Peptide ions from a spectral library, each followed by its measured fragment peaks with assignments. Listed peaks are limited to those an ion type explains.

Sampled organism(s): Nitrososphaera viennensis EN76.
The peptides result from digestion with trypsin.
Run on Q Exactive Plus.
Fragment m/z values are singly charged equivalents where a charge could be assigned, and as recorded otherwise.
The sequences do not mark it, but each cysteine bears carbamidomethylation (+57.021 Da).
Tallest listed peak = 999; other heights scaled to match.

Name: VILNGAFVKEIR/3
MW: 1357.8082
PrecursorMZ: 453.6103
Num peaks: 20
102.0554 156 immonium E
120.0810 151 immonium F
172.0720 81 int. NG
175.1189 101 y1
185.1648 999 a2
213.1595 254 b2
228.1341 105 int. LN
243.1086 137 int. NGA
276.1349 43 int. GAF
285.1564 124 int. LNG
288.2028 275 y2
396.2429 28 y6(2+)
417.2458 99 y3
508.7815 22 y9-17(2+)
545.3410 253 y4
644.4088 201 y5
791.4774 369 y6
919.5342 395 y8
1033.5804 127 y9
1146.6655 121 y10
P(correct): 0.99

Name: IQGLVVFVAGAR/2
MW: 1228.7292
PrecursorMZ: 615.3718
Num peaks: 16
86.0969 999 immonium L/I
101.0717 41 immonium Q
120.0809 149 immonium F
171.1122 34 int. GL
175.1191 117 y1
186.0873 36 int. QG
225.1235 126 b2-17
242.1501 269 b2
270.1817 54 int. GLV
299.1710 348 b3
303.1766 43 y3
374.2198 39 y4
620.3489 179 y6
719.4174 353 y7
818.4882 341 y8
988.5876 804 y10
P(correct): 0.99

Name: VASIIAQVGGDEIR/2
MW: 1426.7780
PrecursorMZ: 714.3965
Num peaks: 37
101.0711 18 immonium Q
143.1176 92 a2
157.1347 10 int. IA-28
159.0768 11 int. AS
171.1128 197 b2
173.1281 152 int. SI-28
175.1188 117 y1
185.1279 38 int. IA
200.1035 28 int. AQ
201.1236 115 int. SI
240.1339 328 b3-18
254.1496 98 int. ASI-18
258.1446 324 b3
272.1600 60 int. ASI
288.2039 102 y2
296.1967 27 int. SII-18
313.1878 63 int. IAQ
314.2078 66 int. SII
343.2332 140 a4
353.2180 392 b4-18
371.2284 192 b4
385.2439 126 int. ASII
417.2445 82 y3
456.3210 25 a5
466.3011 31 b5-18
484.3116 58 b5
537.3341 12 b6-18
589.2938 90 y5
646.3156 649 y6
745.3839 401 y7
855.4299 35 y8-18
856.4153 95 y8-17
873.4380 374 y8
927.4582 14 y9-17
944.4794 999 y9
1057.5603 609 y10
1257.6703 70 y12
P(correct): 0.99

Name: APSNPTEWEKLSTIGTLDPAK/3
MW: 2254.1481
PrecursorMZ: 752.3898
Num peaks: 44
157.0973 35 int. PS-28
159.0917 22 immonium W
167.0823 16 int. PS-18
169.0969 191 b2
185.0921 81 int. PS
187.1434 38 int. TI-28
201.1228 14 y2-17
202.0815 13 int. SN
215.1396 17 int. TI
218.1496 84 y2
238.1189 31 b3-18
240.1344 71 int. EK-18
256.1289 68 b3
258.1452 22 int. EK
281.1242 82 int. PSN-18
297.1907 52 y3-18
299.1353 146 int. PSN
315.2027 999 y3
316.1298 38 int. EW
328.1502 59 int. PTE
352.1617 75 b4-18
353.1432 13 b4-17
370.1722 198 b4
430.2307 77 y4
543.3148 21 y5
626.2742 17 int. PSNPTE
644.3603 43 y6
670.8289 11 b12(2+)
680.2874 20 b7-17
697.3113 75 b7
701.3838 414 y7
728.7094 12 y20(3+)
779.9310 14 y14(2+)
814.4618 135 y8
915.5168 174 y9
1002.5493 423 y10
1012.4369 101 b9
1044.0312 69 y19(2+)
1115.6312 181 y11
1140.5444 13 b10
1243.7156 27 y12
1372.7728 20 y13
1885.9955 305 y17
2000.0446 50 y18
P(correct): 0.99

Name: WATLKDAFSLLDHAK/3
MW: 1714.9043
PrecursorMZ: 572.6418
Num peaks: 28
120.0810 836 immonium F
129.1025 686 y1-18
130.0860 196 y1-17
147.1129 355 y1
159.0915 999 immonium W
191.1175 161 int. AF-28
209.1031 101 int. HA
218.1489 64 y2
219.1131 100 int. AF
230.1279 247 a2
242.1865 37 int. LK
253.0937 38 int. DH
258.1236 158 b2
355.2088 381 y3
359.1696 58 b3
366.1756 46 int. LDH
437.2150 33 int. LDHA
470.2348 258 y4
583.3200 495 y5
613.8302 28 y11-18(2+)
696.4026 284 y6
698.3504 65 b6-17
765.4194 61 y14(2+)
769.3891 200 b7-17
783.4346 544 y7
930.5084 197 y8
1001.5432 28 y9
1116.5695 243 y10
P(correct): 0.99